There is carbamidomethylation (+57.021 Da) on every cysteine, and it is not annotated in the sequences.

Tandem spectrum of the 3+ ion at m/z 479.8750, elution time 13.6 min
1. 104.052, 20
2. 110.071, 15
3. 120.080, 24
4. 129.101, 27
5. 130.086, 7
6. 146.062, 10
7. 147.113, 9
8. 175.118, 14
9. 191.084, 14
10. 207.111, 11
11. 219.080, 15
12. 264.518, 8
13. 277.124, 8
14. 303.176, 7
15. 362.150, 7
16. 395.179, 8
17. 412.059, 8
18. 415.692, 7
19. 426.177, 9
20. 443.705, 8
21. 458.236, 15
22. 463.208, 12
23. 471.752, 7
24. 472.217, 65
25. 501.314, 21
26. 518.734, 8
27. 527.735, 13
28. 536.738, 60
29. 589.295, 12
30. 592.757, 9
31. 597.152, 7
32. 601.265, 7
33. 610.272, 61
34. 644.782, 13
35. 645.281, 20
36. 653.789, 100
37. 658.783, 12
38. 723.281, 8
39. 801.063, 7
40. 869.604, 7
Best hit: MSFEGGHGGSRCR (secure)
Molecular formula: C56H88N22O19S2
Monoisotopic mass: 1436.6038 Da
Precursor mass error: -0.4 ppm
Cleavages seen: 6 of 12
Order taken from the database: G6-C12
Annotation: 175.118 -> y1, 443.705 -> y8++, 472.217 -> y9++, 536.738 -> y10++, 610.272 -> y11++, 653.789 -> y12++, 219.080 -> b2, 463.208 -> y9-H2O++, 527.735 -> y10-H2O++, 601.265 -> y11-H2O++, 644.782 -> y12-H2O++, 645.281 -> y12-NH3++, 191.084 -> a2, 104.052 -> immonium M, 110.071 -> immonium H, 120.080 -> immonium F

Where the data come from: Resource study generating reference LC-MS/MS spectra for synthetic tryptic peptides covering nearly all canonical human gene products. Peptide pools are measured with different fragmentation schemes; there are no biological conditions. Sample conditions: run type: standard. Fragment ions were generated by HCD. Source: synthetic peptides.